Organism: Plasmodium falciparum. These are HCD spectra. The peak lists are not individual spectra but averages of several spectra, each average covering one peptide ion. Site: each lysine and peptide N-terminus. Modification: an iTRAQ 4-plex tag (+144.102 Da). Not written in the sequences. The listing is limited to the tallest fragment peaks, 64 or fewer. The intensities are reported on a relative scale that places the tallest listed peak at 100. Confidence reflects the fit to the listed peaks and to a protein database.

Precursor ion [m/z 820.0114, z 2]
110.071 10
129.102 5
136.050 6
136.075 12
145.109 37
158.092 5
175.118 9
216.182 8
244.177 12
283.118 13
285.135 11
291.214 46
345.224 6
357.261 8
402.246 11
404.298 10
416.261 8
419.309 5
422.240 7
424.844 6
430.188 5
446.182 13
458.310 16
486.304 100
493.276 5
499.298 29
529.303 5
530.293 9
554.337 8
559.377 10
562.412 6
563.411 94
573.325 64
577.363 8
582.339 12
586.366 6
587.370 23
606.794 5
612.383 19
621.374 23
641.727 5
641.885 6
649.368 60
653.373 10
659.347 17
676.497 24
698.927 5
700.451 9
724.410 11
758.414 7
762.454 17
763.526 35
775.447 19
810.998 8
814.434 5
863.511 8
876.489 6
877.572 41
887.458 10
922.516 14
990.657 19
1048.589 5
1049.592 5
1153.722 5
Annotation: 291.214 y1 +K, 563.411 y2 +K, 676.497 y3 +I, 763.526 y4 +S, 877.572 y5 +N, 990.657 y6 +L, 1153.722 y7 +Y, 577.363 y7²⁺, 641.885 y8²⁺ +E, 244.177 b1 +V, 357.261 b2 +L, 486.304 b3 +E, 649.368 b4 +Y, 762.454 b5 +L, 876.489 b6 +N, 216.182 a1, 458.310 a3, 621.374 a4, 810.998 prec-H2O²⁺, 587.370 internal-NSIK, 136.075 immonium Y, 145.109 cleaved tag
Best hit: VLEYLNSIKK - confident, 99%
Mods: only the fixed ones; Theoretical neutral mass: 1638.0082 Da; Matched intensity: 58%; Backbone bonds with an ion: 9 of 9